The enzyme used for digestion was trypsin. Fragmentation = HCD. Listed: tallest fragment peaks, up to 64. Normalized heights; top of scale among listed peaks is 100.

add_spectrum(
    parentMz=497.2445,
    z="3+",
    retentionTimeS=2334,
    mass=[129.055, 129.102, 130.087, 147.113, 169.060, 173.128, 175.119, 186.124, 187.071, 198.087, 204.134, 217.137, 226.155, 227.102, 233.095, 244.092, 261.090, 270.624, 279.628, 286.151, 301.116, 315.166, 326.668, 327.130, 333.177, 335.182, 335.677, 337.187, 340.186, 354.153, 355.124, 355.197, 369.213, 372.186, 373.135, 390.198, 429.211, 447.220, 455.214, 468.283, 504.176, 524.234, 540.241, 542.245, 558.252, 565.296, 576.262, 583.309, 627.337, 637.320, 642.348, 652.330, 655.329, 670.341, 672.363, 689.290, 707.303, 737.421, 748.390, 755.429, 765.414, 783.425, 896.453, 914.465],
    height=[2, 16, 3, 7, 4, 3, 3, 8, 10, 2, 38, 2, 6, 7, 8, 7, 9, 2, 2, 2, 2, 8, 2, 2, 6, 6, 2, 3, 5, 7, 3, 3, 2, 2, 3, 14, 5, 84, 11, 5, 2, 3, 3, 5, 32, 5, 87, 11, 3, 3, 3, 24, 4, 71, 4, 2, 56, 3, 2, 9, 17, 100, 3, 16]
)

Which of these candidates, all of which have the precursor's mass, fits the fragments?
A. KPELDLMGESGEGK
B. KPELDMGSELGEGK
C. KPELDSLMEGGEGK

C, namely KPELDSLMEGGEGK. Matched fragment ions of the b and y series: 8 for A, 8 for B and 16 for C.

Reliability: almost certain, 99%
Labelled peaks:
y1	147.113
y2	204.134
y3	333.177
y4	390.198
y5	447.220
y6	576.262
y7	707.303
y7^2	354.153
b2	226.155
b3	355.197
b4	468.283
b5	583.309
b6	670.341
b6^2	335.677
b7	783.425
b8	914.465
y1-H2O	129.102
y1-NH3	130.087
y2-H2O	186.124
y3-H2O	315.166
y4-H2O	372.186
y5-H2O	429.211
y6-H2O	558.252
y6-H2O^2	279.628
y7-H2O	689.290
b3-H2O	337.187
b5-H2O	565.296
b6-H2O	652.330
b6-H2O^2	326.668
b7-H2O	765.414
b8-H2O	896.453
a6	642.348
a7	755.429
int EG-H2O	169.060
int EG	187.071
int PE	227.102
int ME-CO	233.095
int EGG	244.092
int ME	261.090
int GGEG	301.116
int PEL	340.186
int EGGE	373.135
int PELD	455.214
int PELDS	542.245
int PELDSL	655.329